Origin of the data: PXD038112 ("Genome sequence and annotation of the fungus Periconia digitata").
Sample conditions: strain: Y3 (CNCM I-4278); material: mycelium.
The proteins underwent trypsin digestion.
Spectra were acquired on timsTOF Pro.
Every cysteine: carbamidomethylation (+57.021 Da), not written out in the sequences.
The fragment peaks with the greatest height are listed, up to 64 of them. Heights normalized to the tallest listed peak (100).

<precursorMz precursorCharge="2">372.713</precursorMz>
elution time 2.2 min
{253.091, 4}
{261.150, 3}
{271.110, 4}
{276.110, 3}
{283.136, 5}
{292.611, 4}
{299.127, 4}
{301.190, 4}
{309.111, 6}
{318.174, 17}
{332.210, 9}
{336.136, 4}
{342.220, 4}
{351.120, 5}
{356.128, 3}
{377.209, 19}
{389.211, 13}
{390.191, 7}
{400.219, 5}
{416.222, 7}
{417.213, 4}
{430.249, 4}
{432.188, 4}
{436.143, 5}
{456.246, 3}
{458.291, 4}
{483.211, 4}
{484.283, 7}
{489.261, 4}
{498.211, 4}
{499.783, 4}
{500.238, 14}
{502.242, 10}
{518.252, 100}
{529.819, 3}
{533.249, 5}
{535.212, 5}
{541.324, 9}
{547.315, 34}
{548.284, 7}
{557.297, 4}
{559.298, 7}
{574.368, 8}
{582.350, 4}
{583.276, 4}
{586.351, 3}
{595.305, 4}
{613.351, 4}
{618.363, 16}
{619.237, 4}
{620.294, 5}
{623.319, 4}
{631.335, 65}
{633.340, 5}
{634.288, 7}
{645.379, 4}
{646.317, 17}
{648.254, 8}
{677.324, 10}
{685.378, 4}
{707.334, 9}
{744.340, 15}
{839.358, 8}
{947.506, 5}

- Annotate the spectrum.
  261.150 = y2 +NK, 318.174 = y3 +G, 389.211 = y4 +A, 518.252 = y5 +E, 631.335 = y6 +I, 500.238 = y5-H2O

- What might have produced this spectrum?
  LIEAGNK 99%

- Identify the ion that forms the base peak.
  At m/z 518.252 the ion is y5, which denotes the last 5 residues (EAGNK), charge 1+.

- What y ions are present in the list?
  y2, y3, y4, y5 and y6.

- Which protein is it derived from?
  60S acidic ribosomal protein P0 (PDIGIT_LOCUS5201, A0A9W4XTE7), residues 158 to 164.

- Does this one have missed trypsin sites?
  None were missed.